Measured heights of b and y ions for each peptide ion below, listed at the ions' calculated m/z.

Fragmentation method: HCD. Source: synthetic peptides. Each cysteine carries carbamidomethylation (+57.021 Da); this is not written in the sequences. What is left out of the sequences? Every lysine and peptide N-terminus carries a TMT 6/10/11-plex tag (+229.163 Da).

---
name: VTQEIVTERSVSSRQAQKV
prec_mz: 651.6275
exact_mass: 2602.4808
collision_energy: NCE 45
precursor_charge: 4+
ions:
  329.239: 37  # b1
  430.286: 24  # b2
  475.344: 28  # y2
  492.293: 7  # y11^3+
  523.319: 3  # y7^2+
  558.345: 44  # b3
  566.835: 9  # y8^2+
  568.990: 4  # y13^3+
  601.337: 7  # b14^3+
  602.013: 7  # y14^3+
  603.403: 11  # y3
  616.370: 5  # y9^2+
  639.707: 8  # y15^3+
  643.369: 9  # b9^2+
  659.886: 16  # y10^2+
  674.440: 16  # y4
  686.885: 4  # b10^2+
  687.387: 100  # b4
  736.420: 4  # b11^2+
  737.936: 3  # y11^2+
  759.090: 9  # y18^3+
  779.936: 5  # b12^2+
  800.472: 32  # b5
  802.498: 16  # y5
  823.452: 8  # b13^2+
  899.540: 9  # b6
  1129.630: 8  # b8
  1138.132: 6  # y18^2+

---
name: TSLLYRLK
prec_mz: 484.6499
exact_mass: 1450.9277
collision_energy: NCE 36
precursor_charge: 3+
ions:
  245.184: 2  # y2^2+
  323.234: 4  # y3^2+
  331.218: 11  # b1
  376.276: 82  # y1
  404.766: 6  # y4^2+
  418.250: 33  # b2
  461.308: 5  # y5^2+
  482.295: 45  # b6^2+
  489.360: 91  # y2
  517.850: 6  # y6^2+
  531.334: 100  # b3
  538.837: 4  # b7^2+
  561.366: 29  # y7^2+
  644.418: 90  # b4
  807.481: 15  # b5

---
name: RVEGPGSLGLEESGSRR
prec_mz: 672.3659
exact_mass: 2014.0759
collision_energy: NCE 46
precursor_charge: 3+
ions:
  175.119: 100  # y1
  193.639: 13  # b1^2+
  209.630: 1  # y3^2+
  238.140: 2  # y4^2+
  281.656: 13  # y5^2+
  307.695: 18  # b3^2+
  331.220: 3  # y2
  336.206: 11  # b4^2+
  346.178: 6  # y6^2+
  384.732: 11  # b5^2+
  386.271: 18  # b1
  410.699: 4  # y7^2+
  413.243: 18  # b6^2+
  418.252: 1  # y3
  456.759: 28  # b7^2+
  467.241: 5  # y8^2+
  475.274: 3  # y4
  485.340: 4  # b2
  495.752: 3  # y9^2+
  513.301: 9  # b8^2+
  541.811: 28  # b9^2+
  552.294: 2  # y10^2+
  562.306: 5  # y5
  598.353: 12  # b10^2+
  614.382: 17  # b3
  662.875: 4  # b11^2+
  671.404: 8  # b4
  691.348: 5  # y6
  701.358: 2  # y14^2+
  727.396: 4  # b12^2+
  768.457: 2  # b5
  815.413: 1  # y16^2+
  820.391: 2  # y7
  825.478: 10  # b6
  912.510: 14  # b7
  990.496: 3  # y9
  1025.594: 3  # b8
  1082.616: 12  # b9
  1324.742: 1  # b11

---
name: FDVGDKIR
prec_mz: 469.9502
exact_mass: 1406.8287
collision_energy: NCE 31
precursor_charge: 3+
ions:
  175.119: 27  # y1
  288.203: 2  # y2
  323.234: 62  # y3^2+
  377.239: 3  # b1
  380.748: 3  # y4^2+
  409.258: 2  # y5^2+
  458.793: 100  # y6^2+
  492.266: 49  # b2
  516.306: 3  # y7^2+
  560.824: 21  # b6^2+
  591.334: 3  # b3
  617.366: 13  # b7^2+
  648.355: 2  # b4
  763.382: 13  # b5